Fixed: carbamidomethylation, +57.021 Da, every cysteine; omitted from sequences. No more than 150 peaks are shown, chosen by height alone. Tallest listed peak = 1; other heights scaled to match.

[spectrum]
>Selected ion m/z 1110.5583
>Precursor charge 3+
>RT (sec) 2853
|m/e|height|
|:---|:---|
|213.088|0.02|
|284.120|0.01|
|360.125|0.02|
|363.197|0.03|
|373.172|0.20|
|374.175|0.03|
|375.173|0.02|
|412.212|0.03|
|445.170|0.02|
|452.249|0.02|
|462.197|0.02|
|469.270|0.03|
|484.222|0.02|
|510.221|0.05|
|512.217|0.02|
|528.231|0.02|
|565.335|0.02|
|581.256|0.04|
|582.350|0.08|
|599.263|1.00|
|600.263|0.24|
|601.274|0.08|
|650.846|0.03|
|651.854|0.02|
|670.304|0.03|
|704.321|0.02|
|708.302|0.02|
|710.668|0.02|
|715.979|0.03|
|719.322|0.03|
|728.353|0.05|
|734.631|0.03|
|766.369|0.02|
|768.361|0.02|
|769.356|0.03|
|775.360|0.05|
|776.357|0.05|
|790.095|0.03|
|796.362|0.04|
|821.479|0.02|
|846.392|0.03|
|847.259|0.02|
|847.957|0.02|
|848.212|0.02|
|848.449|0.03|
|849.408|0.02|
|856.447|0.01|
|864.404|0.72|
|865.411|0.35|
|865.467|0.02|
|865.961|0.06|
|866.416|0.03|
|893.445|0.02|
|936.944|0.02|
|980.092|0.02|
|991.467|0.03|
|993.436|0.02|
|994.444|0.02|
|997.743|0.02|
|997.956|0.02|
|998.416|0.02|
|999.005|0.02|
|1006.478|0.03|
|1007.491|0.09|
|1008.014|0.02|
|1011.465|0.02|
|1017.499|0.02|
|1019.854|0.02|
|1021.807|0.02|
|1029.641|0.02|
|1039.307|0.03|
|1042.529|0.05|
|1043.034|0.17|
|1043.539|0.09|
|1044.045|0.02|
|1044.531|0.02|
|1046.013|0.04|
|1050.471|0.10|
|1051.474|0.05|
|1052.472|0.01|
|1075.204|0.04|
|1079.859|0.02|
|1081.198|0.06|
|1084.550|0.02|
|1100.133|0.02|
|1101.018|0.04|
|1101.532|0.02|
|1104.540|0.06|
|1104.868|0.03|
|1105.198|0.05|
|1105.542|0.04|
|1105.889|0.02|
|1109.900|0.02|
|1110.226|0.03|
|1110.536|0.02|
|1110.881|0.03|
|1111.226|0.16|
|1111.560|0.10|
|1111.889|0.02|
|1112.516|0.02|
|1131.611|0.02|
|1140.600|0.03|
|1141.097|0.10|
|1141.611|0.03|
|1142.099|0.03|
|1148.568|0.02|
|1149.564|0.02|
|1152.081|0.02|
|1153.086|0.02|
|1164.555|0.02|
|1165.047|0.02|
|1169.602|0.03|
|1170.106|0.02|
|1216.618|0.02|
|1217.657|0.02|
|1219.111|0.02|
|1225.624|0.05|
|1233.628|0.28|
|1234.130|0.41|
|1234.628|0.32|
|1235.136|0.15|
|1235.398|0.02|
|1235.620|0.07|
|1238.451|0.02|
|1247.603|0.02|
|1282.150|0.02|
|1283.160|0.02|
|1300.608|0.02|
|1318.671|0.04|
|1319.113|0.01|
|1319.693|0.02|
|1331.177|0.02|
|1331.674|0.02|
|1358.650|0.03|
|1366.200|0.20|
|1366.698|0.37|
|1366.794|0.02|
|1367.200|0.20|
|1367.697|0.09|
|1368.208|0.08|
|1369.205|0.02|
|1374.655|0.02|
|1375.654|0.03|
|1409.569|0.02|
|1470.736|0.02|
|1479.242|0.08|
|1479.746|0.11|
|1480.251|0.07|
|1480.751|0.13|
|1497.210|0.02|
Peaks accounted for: y4 at 373.172 | y6 at 599.263 | y7 at 670.304 | y9 at 864.404 | y10 at 993.436 | y11 at 1050.471 | y19(2+) at 893.445 | y21(2+) at 1006.478 | y25(2+) at 1164.555 | y29(2+) at 1374.655 | b5 at 469.270 | b6 at 582.350 | b13 at 1217.657 | b14 at 1318.671 | b18(2+) at 865.467 | b22(2+) at 1042.529 | b24(2+) at 1140.600 | b26(2+) at 1233.628 | b27(2+) at 1282.150 | b29(2+) at 1366.200 | b31(2+) at 1479.242 | y6-18 at 581.256 | y9-18 at 846.392 | y21-17(2+) at 997.956 | b5-17 at 452.249 | b6-17 at 565.335 | b9-18 at 821.479 | b18-18(2+) at 856.447 | b24-18(2+) at 1131.611 | b31-17(2+) at 1470.736 | parent-18(3+) at 1104.540 | int PD at 213.088 | int PEPDA at 510.221 | y4 iso1 at 374.175 | y6 iso1 at 600.263 | y9 iso1 at 865.411 | y9 iso2 at 866.416 | y10 iso1 at 994.444 | y11 iso1 at 1051.474 | y11 iso2 at 1052.472 | parent-18(3+) iso1 at 1104.868 | parent-18(3+) iso2 at 1105.198 | parent-18(3+) iso3 at 1105.542 | y25(2+) iso1 at 1165.047 | b26(2+) iso1 at 1234.130 | b26(2+) iso2 at 1234.628 | b26(2+) iso3 at 1235.136 | b29(2+) iso1 at 1366.698 | b29(2+) iso2 at 1367.200 | b29(2+) iso3 at 1367.697 | b31(2+) iso1 at 1479.746 | b31(2+) iso2 at 1480.251 | b31(2+) iso3 at 1480.751
Top candidate: QGLGLIGSLYGASTPEGKPGEAPVGEPPAPEPDAA
Match confidence: 90%
Modifications: none
Elemental formula: C147H229N37O51
Share of listed intensity explained: 66%
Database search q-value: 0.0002
Source protein: Portal protein (11, Q9B0B0)
Position in protein: 454-488
Neutral mass: 3328.653 Da
Order not fixed by the main ion series: Q1-L5, G7-Y10, G11-S13, P15-E16, G17-K18, P19-A22, P23-V24, P30-E31, P32-A35

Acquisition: Sample from Mycobacterium phage Bxb1. Highly purified mycobacteriophage Bxb1 particles were digested to identify the proteins associated with the phage particle. A single run of purified phage particles was analysed. Sample conditions: material: purified phage particles; extract: SDS lysate, S-trap tryptic digest. Proteins were subjected to digestion with trypsin. Instrument = timsTOF Pro 2.